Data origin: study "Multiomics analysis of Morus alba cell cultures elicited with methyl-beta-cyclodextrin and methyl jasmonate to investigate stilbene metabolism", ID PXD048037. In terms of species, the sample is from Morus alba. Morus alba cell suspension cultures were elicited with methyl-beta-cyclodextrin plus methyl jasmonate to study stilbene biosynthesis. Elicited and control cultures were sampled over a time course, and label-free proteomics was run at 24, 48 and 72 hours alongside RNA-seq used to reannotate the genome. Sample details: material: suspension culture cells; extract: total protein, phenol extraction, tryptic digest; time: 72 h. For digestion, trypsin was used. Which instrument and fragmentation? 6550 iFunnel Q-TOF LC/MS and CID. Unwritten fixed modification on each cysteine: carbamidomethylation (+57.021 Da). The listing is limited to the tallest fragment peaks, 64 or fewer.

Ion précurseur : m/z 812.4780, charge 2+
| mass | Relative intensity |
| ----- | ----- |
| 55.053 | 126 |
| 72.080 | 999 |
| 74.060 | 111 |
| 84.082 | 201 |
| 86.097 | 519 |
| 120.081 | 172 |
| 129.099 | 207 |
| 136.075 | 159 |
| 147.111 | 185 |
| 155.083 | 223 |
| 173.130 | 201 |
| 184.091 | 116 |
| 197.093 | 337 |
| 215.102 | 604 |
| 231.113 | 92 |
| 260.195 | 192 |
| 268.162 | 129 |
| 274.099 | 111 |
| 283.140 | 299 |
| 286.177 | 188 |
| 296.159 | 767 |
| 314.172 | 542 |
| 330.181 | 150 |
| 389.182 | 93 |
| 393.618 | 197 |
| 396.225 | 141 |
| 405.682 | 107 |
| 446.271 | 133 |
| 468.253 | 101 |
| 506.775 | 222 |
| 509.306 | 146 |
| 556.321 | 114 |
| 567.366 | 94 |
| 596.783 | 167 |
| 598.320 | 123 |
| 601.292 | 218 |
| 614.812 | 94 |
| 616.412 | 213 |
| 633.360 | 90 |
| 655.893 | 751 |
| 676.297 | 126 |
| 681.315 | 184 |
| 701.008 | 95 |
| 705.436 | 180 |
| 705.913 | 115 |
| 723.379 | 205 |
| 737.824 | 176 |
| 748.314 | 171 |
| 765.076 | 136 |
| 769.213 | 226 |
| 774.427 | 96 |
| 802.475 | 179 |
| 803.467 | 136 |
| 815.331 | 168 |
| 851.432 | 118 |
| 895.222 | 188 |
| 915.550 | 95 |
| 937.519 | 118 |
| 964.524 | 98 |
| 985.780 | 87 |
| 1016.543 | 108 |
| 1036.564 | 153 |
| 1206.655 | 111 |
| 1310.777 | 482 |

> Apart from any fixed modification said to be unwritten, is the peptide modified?
Yes. What should be reported: acetylation on the N-terminus.

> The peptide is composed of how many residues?
It has 14 residues.

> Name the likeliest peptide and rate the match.
[Acetyl]-ATVPGQLIWEIVKK (prob. 99%)

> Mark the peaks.
147.111 y(1), 616.412 y(5), 802.475 y(6), 915.550 y(7), 1310.777 y(11), 655.893 y(11)^2, 705.436 y(12)^2, 215.102 b(2), 314.172 b(3), 468.253 b(5), 197.093 b(2)-18, 296.159 b(3)-18, 286.177 a(3), 803.467 p-18^2, 155.083 PG internal, 283.140 PGQ internal, 396.225 PGQL internal, 509.306 PGQLI internal, 72.080 imm(V), 74.060 imm(T), 84.082 imm(K-17), 86.097 imm(L/I)
Apparently also in the isolation window: FTVAELIQGGYWLK, 2+, precursor 812.94. Ions: 260.195 y(2), 446.271 y(3), 723.379 y(6), 851.432 y(7), 964.524 y(8), 1016.543 b(10), 1206.655 y(10)